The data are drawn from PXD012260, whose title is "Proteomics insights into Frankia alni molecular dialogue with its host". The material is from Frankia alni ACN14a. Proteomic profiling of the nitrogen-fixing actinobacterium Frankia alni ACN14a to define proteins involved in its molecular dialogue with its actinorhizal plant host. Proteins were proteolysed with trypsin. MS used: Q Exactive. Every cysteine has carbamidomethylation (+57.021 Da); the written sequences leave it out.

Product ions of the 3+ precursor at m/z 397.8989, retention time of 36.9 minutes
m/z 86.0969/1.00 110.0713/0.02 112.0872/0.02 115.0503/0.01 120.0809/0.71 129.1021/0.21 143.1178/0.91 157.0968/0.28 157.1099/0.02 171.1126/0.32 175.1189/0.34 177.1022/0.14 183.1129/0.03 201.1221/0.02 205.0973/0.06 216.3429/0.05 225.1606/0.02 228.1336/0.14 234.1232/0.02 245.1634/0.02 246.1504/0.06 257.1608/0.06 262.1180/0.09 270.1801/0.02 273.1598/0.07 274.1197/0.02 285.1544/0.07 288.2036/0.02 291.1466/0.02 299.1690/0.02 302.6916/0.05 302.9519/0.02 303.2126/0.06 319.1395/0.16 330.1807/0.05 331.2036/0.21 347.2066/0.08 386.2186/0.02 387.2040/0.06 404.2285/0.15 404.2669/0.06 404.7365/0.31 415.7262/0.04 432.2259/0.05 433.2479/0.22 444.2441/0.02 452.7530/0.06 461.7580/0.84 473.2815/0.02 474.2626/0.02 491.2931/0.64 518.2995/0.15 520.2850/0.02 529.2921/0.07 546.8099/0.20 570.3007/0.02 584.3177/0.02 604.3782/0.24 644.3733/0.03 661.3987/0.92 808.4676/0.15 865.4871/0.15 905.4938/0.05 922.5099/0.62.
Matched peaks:
y1 +R 175.1189
y2 +K 303.2126
y4 +ST 491.2931
y4^2 246.1504
y5 +L 604.3782
y5^2 302.6916
y6 +G 661.3987
y6^2 331.2036
y7 +F 808.4676
y7^2 404.7365
y8 +G 865.4871
y8^2 433.2479
y9 +G 922.5099
y9^2 461.7580
y10^2 +L 518.2995
y11^2 +G 546.8099
b2 +VG 157.0968
b3 +L 270.1801
y1-H2O 157.1099
y4-H2O 473.2815
y4-NH3 474.2626
y6-NH3 644.3733
y9-H2O^2 452.7530
b7-H2O 570.3007
a2 129.1021
GG internal 115.0503
GL-CO internal 143.1178
GL internal 171.1126
GF-CO internal 177.1022
LS-H2O internal 183.1129
LS internal 201.1221
GF internal 205.0973
GLG internal 228.1336
GGF internal 262.1180
GLGG internal 285.1544
GGFG internal 319.1395
immonium L/I 86.0969
immonium R-NH3 112.0872
immonium F 120.0809
Best match: VGLGGFGLSTKR (confidence 0.99)
Formula: C53H90N16O15
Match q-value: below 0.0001
Protein: Acetyltransferase (FRAAL1247, Q0RRB2)
Position in protein: 53-64
Neutral mass: 1190.675 Da